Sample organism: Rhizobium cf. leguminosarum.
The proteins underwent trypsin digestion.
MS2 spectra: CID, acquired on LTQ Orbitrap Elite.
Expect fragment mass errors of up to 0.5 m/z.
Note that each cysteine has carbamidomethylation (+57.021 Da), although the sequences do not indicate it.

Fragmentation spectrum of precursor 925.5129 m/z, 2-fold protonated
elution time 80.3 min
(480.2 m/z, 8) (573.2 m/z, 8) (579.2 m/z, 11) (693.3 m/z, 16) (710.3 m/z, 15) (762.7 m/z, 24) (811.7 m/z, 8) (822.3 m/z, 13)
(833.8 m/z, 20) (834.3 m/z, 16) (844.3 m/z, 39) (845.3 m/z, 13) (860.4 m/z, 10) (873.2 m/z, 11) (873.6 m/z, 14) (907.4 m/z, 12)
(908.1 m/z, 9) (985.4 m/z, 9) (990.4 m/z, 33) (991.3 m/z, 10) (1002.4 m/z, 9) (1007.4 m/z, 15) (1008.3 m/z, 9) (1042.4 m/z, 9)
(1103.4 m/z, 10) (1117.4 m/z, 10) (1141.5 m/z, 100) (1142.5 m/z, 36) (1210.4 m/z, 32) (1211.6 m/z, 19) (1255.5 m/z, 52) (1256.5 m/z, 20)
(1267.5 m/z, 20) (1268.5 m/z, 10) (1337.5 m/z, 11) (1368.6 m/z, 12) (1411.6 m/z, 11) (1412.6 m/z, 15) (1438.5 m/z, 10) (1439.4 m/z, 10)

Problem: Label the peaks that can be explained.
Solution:
y4 480.2
y5 579.2
y8 822.3
y9 985.4
y10 1042.4
y12 1210.4
y13 1267.5
y15 1411.6
y16++ 762.7
y12 13C 1211.6
y13 13C 1268.5

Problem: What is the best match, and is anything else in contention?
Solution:
#1 VLIIGSGPAGYTAAVYAAR: 99%

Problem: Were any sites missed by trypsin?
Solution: None present.

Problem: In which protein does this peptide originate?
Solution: Thioredoxin reductase (A4A59_29745, A0A154IBE4, Rhizobium leguminosarum), residues 8 to 26 (not unique: other genes encoding it, 8).

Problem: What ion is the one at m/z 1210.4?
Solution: You are looking at y12 at m/z 1210.4, which corresponds to the last 12 residues (PAGYTAAVYAAR), charge 1+.

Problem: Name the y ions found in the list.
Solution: y4, y5, y8, y9, y10, y12, y13, y15 and y16.